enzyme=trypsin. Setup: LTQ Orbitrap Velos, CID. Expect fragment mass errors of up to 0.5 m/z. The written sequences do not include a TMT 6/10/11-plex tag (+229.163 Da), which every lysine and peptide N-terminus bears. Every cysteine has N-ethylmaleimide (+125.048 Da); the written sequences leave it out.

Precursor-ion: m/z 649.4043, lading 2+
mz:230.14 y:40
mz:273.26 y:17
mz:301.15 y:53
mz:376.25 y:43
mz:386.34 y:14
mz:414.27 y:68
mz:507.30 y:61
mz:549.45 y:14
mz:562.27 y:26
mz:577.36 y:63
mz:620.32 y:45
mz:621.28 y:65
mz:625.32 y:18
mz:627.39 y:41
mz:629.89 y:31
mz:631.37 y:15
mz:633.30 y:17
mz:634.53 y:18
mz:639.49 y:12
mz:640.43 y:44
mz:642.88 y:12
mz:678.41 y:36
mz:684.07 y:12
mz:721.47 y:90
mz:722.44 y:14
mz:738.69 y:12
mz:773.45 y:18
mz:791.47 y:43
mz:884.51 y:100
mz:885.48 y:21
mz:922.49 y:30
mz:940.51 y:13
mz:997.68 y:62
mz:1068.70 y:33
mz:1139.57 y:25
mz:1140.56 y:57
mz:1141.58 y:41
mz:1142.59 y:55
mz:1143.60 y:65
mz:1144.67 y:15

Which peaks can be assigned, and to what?
376.25 -> y1, 507.30 -> y2, 620.32 -> y3, 721.47 -> y4, 884.51 -> y5, 997.68 -> y6, 301.15 -> b1, 414.27 -> b2, 577.36 -> b3, 678.41 -> b4, 791.47 -> b5, 922.49 -> b6, 773.45 -> b5-H2O, 273.26 -> a1, 386.34 -> a2, 549.45 -> a3, 640.43 -> precursor-H2O²⁺, 722.44 -> y4 isotope, 885.48 -> y5 isotope

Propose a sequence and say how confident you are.
1. ALYTLMK (confidence 0.99)

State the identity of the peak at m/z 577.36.
The peak at m/z 577.36 comes from b3, that is, the first 3 residues (ALY), charge 1+.

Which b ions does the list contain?
b1, b2, b3, b4, b5 and b6.

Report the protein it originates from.
Lipid droplet-associated hydrolase (Ldah, Q8BVA5), residues 66 to 72.